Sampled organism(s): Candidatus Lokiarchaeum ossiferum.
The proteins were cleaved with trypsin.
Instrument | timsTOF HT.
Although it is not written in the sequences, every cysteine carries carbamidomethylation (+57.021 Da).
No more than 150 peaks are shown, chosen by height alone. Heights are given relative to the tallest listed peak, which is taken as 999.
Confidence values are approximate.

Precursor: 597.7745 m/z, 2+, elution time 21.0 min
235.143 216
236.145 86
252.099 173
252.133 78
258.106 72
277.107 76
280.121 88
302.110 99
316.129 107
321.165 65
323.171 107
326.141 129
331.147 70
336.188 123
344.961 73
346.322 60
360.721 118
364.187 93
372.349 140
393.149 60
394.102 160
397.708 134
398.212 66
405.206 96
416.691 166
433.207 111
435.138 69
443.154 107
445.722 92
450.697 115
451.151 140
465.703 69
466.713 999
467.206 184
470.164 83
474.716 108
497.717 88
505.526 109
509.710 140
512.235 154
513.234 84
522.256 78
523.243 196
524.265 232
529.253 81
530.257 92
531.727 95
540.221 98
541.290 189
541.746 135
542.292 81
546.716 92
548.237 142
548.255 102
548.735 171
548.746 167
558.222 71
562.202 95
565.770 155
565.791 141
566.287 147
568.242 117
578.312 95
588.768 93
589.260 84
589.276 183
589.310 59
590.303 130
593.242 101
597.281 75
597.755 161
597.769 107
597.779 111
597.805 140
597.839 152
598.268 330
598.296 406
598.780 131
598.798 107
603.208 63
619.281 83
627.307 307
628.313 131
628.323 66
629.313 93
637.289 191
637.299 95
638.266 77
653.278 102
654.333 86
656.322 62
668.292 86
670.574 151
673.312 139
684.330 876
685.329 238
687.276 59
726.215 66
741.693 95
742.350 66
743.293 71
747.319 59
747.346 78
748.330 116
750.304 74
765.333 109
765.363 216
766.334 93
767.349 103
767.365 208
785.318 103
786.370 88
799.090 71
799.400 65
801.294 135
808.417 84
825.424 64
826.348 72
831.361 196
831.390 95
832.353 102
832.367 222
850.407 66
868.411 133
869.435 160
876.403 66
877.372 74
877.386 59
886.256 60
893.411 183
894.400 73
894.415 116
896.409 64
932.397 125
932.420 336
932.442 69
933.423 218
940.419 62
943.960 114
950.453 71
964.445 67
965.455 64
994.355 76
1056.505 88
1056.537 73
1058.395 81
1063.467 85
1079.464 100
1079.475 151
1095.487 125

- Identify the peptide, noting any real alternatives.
  VYTM[Oxidation]GPPREE
Estimated probability: 99%

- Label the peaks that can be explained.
  466.713 = y8^2 | 684.330 = y6 | 932.420 = y8 | 627.307 = y5 | 685.329 = y6 iso1 | 933.423 = y8 iso1 | 235.143 = a2 | 767.365 = y7-CH4SO | 831.361 = y7 | 548.735 = y9^2 iso1 | 548.237 = y9^2 | 868.411 = y8-CH4SO | 628.313 = y5 iso1 | 1095.487 = y9 | 336.188 = a3 | 568.242 = b5 | 433.207 = y3 | 597.779 = p^2 | 588.768 = p-H2O^2 | 364.187 = b3 | 629.313 = y5 iso2 | 530.257 = y4 | 236.145 = a2 iso1 | 589.260 = p-NH3^2 | 252.133 = int(GPP) | 277.107 = y2

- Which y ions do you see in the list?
  y2, y3, y4, y5, y6, y7, y8 and y9.

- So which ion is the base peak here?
  The peak at m/z 466.713 is y8^2: the last 8 residues (TMGPPREE), charge 2+.

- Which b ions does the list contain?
  b3 and b5.